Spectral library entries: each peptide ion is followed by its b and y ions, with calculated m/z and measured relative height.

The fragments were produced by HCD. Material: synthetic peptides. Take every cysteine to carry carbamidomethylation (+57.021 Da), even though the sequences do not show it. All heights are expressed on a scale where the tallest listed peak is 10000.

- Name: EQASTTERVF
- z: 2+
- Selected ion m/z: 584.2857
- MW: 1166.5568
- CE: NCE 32
mz  Intensity  Ion
166.086  1500  y1+
258.108  2000  b2+
265.155  200  y2+
329.146  400  b3+
421.256  1300  y3+
550.298  1600  y4+
651.346  4500  y5+
752.394  5098  y6+
839.426  7598  y7+
903.417  200  b8+
910.463  10000  y8+

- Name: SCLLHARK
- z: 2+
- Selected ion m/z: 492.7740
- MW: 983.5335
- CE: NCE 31
mz  Intensity  Ion
147.113  900  y1+
248.070  8999  b2+
256.159  800  y4++
303.214  900  y2+
312.701  700  y5++
361.154  5000  b3+
369.243  2200  y6++
374.251  3401  y3+
419.721  1100  b7++
449.258  3000  y7++
474.238  500  b4+
511.310  10000  y4+
611.297  800  b5+
624.394  7798  y5+
682.334  400  b6+
737.478  6499  y6+
838.435  300  b7+
897.509  100  y7+

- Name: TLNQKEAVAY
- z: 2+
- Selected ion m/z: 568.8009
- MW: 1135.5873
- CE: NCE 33
mz  Intensity  Ion
182.081  10000  y1+
215.139  2500  b2+
253.118  5601  y2+
329.182  800  b3+
357.693  200  b6++
393.211  900  b7++
442.745  200  b8++
457.241  1100  b4+
585.336  400  b5+
680.361  800  y6+
714.378  1000  b6+
785.415  3899  b7+
808.420  300  y7+
884.484  1899  b8+
922.463  1300  y8+
955.521  700  b9+

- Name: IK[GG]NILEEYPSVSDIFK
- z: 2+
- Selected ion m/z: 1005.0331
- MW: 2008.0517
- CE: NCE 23
mz  Intensity  Ion
147.113  300  y1+
294.181  1400  y2+
356.229  2900  b2+
407.265  600  y3+
470.272  1700  b3+
583.356  4199  b4+
609.324  2600  y5+
696.440  4700  b5+
795.425  400  y7+
825.483  3101  b6+
858.446  500  b14++
892.477  10000  y8+
931.980  700  b15++
948.491  3301  y15++
954.525  4199  b7+
1055.541  5000  y9+
1117.589  6699  b8+
1184.583  4299  y10+
1313.626  5000  y11+
1400.742  1100  b11+
1426.710  5498  y12+
1539.794  1200  y13+
1602.801  500  b13+
1653.837  2700  y14+
1715.885  600  b14+

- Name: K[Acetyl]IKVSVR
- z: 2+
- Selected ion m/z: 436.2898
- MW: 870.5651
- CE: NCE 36
mz  Intensity  Ion
175.119  5498  y1+
274.187  400  y2+
284.197  1899  b2+
294.695  600  y5++
361.219  1700  y3+
412.292  200  b3+
460.288  3601  y4+
588.383  10000  y5+
701.467  2800  y6+

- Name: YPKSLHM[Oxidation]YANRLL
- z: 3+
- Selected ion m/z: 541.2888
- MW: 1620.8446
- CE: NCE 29
mz  Intensity  Ion
132.102  448  y1+
245.186  149  y2+
261.123  1642  b2+
363.700  3284  b6++
389.218  299  b3+
401.287  299  y3+
437.218  3284  b7++
448.737  1791  y7++
476.250  448  b4+
515.330  1941  y4+
517.266  1642  y8++
518.750  746  b8++
554.268  448  b9++
573.808  597  y9++
586.367  3732  y5+
589.334  299  b5+
617.324  3433  y10++
681.372  7165  y11++
726.393  1492  b6+
729.898  10000  y12++
749.430  4778  y6+
896.466  1791  y7+
1033.525  299  y8+
1233.641  299  y10+

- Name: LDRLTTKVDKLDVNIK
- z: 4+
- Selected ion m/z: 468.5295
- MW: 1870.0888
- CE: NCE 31
mz  Intensity  Ion
147.113  10000  y1+
229.118  1372  b2+
260.197  2942  y2+
374.240  980  y3+
385.219  588  b3+
390.900  392  b10+++
391.240  784  y10+++
415.261  980  y7++
424.922  392  y11+++
428.594  980  b11+++
464.285  4314  b8++
466.937  784  b12+++
472.774  1177  y8++
473.308  2354  y4+
496.299  2942  y13+++
498.303  588  b4+
521.798  1177  b9++
522.308  3530  y9++
537.974  784  b14+++
585.846  4314  b10++
586.356  3726  y10++
586.676  6079  y15+++
588.335  6470  y5+
599.351  2354  b5+
636.880  784  y11++
642.388  588  b11++
700.399  1765  b6+
701.419  2157  y6+
806.457  1569  b14++
829.514  588  y7+
944.541  784  y8+
1043.609  392  y9+

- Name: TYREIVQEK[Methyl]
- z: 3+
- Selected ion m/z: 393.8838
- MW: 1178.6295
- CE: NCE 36
mz  Intensity  Ion
161.128  10000  y1+
211.113  300  b3++
265.118  400  b2+
275.635  700  b4++
290.171  4900  y2+
418.230  6099  y3+
421.219  5400  b3+
458.267  1801  y7++
517.298  4700  y4+
539.798  3501  y8++
550.262  8999  b4+
630.382  300  y5+
663.346  3501  b5+
759.425  400  y6+
890.473  1100  b7+

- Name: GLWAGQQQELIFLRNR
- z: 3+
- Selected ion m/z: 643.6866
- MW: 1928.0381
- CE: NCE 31
mz  Intensity  Ion
171.113  400  b2+
175.119  400  y1+
289.162  200  y2+
357.192  1000  b3+
428.229  500  b4+
466.295  300  y7++
530.817  300  y8++
594.846  600  y9++
658.875  1300  y10++
722.905  900  y11++
751.415  10000  y12++
786.934  9502  y13++
879.974  3701  y14++